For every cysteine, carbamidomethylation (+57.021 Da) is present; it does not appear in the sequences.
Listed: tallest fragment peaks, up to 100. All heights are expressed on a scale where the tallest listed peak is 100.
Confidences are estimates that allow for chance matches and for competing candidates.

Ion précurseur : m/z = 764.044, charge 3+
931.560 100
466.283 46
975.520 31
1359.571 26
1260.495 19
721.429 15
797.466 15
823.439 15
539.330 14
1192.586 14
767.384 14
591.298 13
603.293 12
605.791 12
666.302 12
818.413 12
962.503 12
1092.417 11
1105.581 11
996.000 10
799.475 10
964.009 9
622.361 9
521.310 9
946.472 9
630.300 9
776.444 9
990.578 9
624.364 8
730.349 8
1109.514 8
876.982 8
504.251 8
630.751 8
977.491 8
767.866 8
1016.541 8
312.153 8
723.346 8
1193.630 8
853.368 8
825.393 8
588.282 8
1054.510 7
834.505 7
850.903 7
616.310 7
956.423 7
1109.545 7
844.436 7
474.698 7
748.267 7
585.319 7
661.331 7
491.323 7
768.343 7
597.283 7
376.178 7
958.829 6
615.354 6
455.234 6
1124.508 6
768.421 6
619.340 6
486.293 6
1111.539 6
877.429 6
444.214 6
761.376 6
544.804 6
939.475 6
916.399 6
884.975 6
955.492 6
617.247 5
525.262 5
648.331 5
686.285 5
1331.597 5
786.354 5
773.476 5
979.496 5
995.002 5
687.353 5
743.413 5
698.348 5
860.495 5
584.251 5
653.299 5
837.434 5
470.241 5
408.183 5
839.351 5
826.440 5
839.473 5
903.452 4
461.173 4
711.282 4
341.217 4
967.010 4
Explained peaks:
521.310	y5
622.361	y6 +T
721.429	y7 +V
834.505	y8 +I
931.560	y9 +P
466.283	y9²⁺
1092.417	b8
1260.495	b10 +PA
630.751	b10²⁺
1359.571	b11 +V
615.354	PIVTGF internal
Possible sequences: {"LYDDWM(ox)HDPAVPIVTGFLGK": "90%"}
Modified residues: oxidation on M6; Explained intensity: 28%; Bond coverage: 7 of 19; Protein match: Aspartokinase 1, chloroplastic (AK1, Q9LYU8); Measured neutral mass: 2289.110 Da; Residues the ladder does not order: L1-D8, P9-A10, G16-K20

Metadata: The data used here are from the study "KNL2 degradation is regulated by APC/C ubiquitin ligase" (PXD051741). Species of origin: Arabidopsis thaliana. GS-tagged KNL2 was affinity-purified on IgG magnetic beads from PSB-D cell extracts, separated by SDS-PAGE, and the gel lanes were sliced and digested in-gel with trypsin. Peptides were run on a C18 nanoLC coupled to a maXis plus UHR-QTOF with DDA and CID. Sample conditions: extract: IgG bead affinity purification, in-gel tryptic digest. Protease for the digest: trypsin. For these measurements the instrument was maXis.